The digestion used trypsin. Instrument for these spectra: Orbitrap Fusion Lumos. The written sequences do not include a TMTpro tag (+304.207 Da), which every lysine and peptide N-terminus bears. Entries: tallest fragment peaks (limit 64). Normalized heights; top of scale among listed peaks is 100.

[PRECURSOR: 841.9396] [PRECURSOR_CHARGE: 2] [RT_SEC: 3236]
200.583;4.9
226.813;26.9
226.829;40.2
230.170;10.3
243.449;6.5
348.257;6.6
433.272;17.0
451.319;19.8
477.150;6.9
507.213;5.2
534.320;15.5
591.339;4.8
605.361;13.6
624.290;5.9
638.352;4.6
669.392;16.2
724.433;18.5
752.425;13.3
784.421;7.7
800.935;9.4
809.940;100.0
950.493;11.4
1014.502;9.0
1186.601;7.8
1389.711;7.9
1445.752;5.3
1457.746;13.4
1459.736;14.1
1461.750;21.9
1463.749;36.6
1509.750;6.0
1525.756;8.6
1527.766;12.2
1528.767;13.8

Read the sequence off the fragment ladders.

The precursor, m/z 841.9396 with charge state 2+, has neutral mass 1681.865 Da.

Beginning at water plus a proton (19.018), read the y ions from the C-terminus:
y1 451.319: +432.301 = K(+304.21)
y3 669.392: +218.073 = a gap consistent with A + M(+15.99), or M + S
y4 784.421: +115.029 = D
Whole peptide (MH+) minus the last y ion: 898.45 = residues not identified by this step

b series, read from the N-terminus, starting from a proton (1.007):
b1 433.272: +432.265 = Q with the terminal +304.21
b2 534.320: +101.048 = T
b3 605.361: +71.041 = A
b4 752.425: +147.064 = F

b 752.425 plus y 784.421 differs from the neutral mass plus two protons by 147.03 = M(+15.99)

Result: QTAFM(ox)D[218.073 Da]K, incomplete where a mass is shown.

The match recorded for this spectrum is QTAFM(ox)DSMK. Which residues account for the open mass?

The gap of 218.073 is SM, calculated 218.073.
Its calculated mass is 1681.866 Da, and the precursor gives 1681.865.

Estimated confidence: very high, 99%
Peak identities: 451.319 y1, 669.392 y3, 784.421 y4, 433.272 b1, 534.320 b2, 605.361 b3, 752.425 b4, 950.493 b6-CH4SO, 724.433 a4, 809.940 parent-CH4SO++